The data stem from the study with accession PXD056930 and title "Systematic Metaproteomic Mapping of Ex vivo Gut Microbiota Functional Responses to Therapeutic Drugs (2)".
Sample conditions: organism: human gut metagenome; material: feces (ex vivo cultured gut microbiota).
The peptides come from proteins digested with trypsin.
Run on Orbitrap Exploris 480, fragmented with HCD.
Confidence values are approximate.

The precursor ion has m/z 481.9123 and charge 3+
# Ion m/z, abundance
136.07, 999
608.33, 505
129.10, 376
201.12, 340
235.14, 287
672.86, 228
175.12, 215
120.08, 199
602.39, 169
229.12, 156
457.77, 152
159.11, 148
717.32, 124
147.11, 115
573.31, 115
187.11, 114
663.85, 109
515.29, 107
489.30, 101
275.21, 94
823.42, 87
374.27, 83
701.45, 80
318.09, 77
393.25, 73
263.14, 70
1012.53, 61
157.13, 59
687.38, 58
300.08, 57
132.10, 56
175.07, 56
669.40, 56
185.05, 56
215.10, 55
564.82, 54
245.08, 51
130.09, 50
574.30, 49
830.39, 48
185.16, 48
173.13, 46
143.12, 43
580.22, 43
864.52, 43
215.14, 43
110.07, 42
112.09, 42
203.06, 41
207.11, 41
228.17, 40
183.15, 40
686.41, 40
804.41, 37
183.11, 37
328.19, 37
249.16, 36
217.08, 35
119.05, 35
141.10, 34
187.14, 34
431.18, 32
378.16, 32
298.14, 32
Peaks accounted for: 129.10 is y1-18 | 130.09 is y1-17 | 136.07 is imm(Y) | 147.11 is y1 | 235.14 is a2 | 263.14 is b2 | 275.21 is y2 | 300.08 is internal-DSD-18 | 318.09 is internal-DSD | 328.19 is internal-VLD | 374.27 is y3 | 378.16 is b3 | 489.30 is y4 | 580.22 is b5 | 602.39 is y5 | 701.45 is y6 | 864.52 is y7
Call: YVDSDYVLDVKK 90%
Modifications: none
Formula: C66H102N14O22
Monoisotopic mass: 1442.7293 Da
Mass error: -9.8 ppm
Matched intensity: 40%
Cleavages seen: 9 of 11
Neutral mass: 1442.715 Da